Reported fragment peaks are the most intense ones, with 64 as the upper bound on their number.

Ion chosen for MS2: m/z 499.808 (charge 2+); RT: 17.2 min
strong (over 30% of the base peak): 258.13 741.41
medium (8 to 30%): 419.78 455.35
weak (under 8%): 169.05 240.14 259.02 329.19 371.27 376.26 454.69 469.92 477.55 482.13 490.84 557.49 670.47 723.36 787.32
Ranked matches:
1) (tmt)-VVEIAPAA (confidence 0.99)
Modified residues: a TMT 6/10/11-plex tag on the N-terminus; Formula: C43[13C]4H80N9[15N]O13; Theoretical neutral mass: 997.6011 Da; Share of listed intensity explained: 73%; Backbone bonds with an ion: 1 of 7; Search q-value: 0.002; Source protein: Pyruvate carboxylase, mitochondrial (PC, P11498); Species: Homo sapiens; Termini: one end was not made by the enzyme; Order not shown by the fragments: V1-A5, P6-A8
Fragment annotation: 240.14 is y(3)-H2O | 258.13 is y(3) | 490.84 is prec-H2O²⁺ | 723.36 is b(5)-H2O | 741.41 is b(5)

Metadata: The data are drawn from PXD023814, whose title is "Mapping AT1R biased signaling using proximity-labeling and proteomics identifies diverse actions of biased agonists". In terms of species, the sample is from Homo sapiens. Experimental condition: material: cells (streptavidin-enriched proximity-labeled proteins); genotype: doxycycline-inducible AT1R-APEX overexpression; extract: biotin-streptavidin enrichment; method: TMT multiplexed labeling, Orbitrap. The digest was prepared with trypsin. Precursors were fragmented using CID. Fragment m/z values are accurate only to about 0.5.